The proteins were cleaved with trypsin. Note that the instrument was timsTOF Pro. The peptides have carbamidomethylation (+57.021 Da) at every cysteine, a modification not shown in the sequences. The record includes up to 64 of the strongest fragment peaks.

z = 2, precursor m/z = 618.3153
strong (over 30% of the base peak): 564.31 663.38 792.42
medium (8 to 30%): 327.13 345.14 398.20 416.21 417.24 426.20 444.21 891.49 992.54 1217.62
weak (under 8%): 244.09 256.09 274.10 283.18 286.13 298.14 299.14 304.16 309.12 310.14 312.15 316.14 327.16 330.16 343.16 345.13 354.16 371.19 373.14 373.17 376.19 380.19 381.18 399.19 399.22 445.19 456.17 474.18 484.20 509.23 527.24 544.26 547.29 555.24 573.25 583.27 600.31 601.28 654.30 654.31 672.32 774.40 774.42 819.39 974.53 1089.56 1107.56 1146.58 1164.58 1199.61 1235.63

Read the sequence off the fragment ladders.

The precursor ion at m/z 618.3153 carries charge 2+, so its neutral mass is 1234.616 Da.

y series | from C-terminus | start H2O + H+ (19.018):
y2 304.16: +285.14 = a mass that would fit E + R, or V + W
y3 417.24: +113.08 = L/I
y4 564.31: +147.07 = F
y5 663.38: +99.07 = V
y6 792.42: +129.04 = E
y7 891.49: +99.07 = V
y8 992.54: +101.05 = T
y9 1107.56: +115.02 = D
y10 1164.58: +57.02 = G
Subtract the last y ion from the whole peptide (MH+): 71.04 = A

b ladder, starting at 1.007 for a proton, read from the N-terminus:
b ion 244.09: +243.08 = a mass that would fit D + Q, or E + N, or G + W
b ion 345.14: +101.05 = T
b ion 444.21: +99.07 = V
b ion 573.25: +129.04 = E
b ion 672.32: +99.07 = V
b ion 819.39: +147.07 = F
Interval from the last b ion to the full peptide (MH+ less H2O): 398.22 = an open gap

Partial sequence: AGDTVEVFL{285.14}. L is written for L/I.

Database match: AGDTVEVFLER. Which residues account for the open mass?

ER accounts for the 285.14 gap (calc. 285.144).
Calculated mass 1234.619 Da; observed 1234.616 Da.

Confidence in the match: 0.99
Ion assignments: y_2 (304.16); y_3 (417.24); y_4 (564.31); y_5 (663.38); y_6 (792.42); y_7 (891.49); y_8 (992.54); y_9 (1107.56); y_10 (1164.58); b_3 (244.09); b_4 (345.14); b_5 (444.21); b_6 (573.25); b_7 (672.32); b_8 (819.39); y_4-NH3 (547.29); y_6-H2O (774.42); y_8-H2O (974.53); y_9-H2O (1089.56); y_10-H2O (1146.58); b_4-H2O (327.13); b_5-H2O (426.20); b_6-H2O (555.24); b_7-H2O (654.31); a_5 (416.21); precursor (1235.63); GDT-H2O internal (256.09); GDT internal (274.10); TVE-H2O internal (312.15); TVE internal (330.16); GDTV internal (373.17); EVF internal (376.19); DTVE internal (445.19)